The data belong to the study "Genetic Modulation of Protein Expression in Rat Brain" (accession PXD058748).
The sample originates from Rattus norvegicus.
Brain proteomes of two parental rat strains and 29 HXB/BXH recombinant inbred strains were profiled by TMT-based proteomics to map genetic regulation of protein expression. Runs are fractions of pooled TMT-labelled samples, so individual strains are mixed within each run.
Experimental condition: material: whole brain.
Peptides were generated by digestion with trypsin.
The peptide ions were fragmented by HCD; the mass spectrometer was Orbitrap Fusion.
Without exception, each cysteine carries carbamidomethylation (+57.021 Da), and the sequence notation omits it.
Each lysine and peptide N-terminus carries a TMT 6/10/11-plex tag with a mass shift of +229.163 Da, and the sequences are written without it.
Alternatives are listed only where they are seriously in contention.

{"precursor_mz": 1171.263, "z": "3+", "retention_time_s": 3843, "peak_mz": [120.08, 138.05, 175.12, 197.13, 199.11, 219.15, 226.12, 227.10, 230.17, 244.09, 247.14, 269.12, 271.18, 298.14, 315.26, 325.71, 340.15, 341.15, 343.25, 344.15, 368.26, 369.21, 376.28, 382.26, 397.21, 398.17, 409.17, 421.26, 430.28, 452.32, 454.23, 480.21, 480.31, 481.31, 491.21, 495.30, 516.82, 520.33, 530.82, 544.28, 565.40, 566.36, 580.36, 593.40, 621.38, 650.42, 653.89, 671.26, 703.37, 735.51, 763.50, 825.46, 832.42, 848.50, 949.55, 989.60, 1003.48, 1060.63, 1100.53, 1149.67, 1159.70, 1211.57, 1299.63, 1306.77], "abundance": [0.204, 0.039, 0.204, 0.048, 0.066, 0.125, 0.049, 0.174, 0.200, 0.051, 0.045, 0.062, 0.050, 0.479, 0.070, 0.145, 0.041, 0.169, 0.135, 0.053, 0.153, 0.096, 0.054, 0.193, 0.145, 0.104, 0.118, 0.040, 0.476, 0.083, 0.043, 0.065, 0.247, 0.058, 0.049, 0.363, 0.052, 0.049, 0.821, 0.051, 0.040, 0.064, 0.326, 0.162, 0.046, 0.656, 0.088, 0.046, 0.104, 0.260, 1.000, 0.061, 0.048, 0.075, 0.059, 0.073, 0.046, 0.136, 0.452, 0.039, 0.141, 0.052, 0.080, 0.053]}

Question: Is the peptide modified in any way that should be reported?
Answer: No, nothing to report.

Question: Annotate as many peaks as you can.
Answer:
  175.12 y1 +R
  430.28 y4 +AAL
  703.37 y7 +SAD
  832.42 y8 +E
  1003.48 y10 +GN
  1100.53 y11 +P
  1299.63 y13 +AQ
  343.25 b1 +L
  480.31 b2 +H
  593.40 b3 +L
  650.42 b4 +G
  325.71 b4++
  763.50 b5 +I
  382.26 b5++
  989.60 b7 +PE
  495.30 b7++
  1060.63 b8 +A
  530.82 b8++
  1159.70 b9 +V
  580.36 b9++
  1306.77 b10 +F
  653.89 b10++
  825.46 b13++ +VED
  271.18 y2-NH3
  1211.57 y12-NH3
  315.26 a1
  452.32 a2
  565.40 a3
  735.51 a5
  199.11 int. PE-CO
  219.15 int. VF-CO
  226.12 int. QP
  227.10 int. PE
  244.09 int. NE
  247.14 int. VF
  269.12 int. PGN
  298.14 int. PEA
  344.15 int. VED
  397.21 int. GIPE
  398.17 int. PGNE
  421.26 int. HLGI
  491.21 int. FVED
  544.28 int. PEAVF
  120.08 F immonium
  230.17 tag ion

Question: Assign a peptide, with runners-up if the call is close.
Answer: LHLGIPEAVFVEDVDAFMAQPGNESADAALR, firm

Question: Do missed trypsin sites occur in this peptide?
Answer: None present.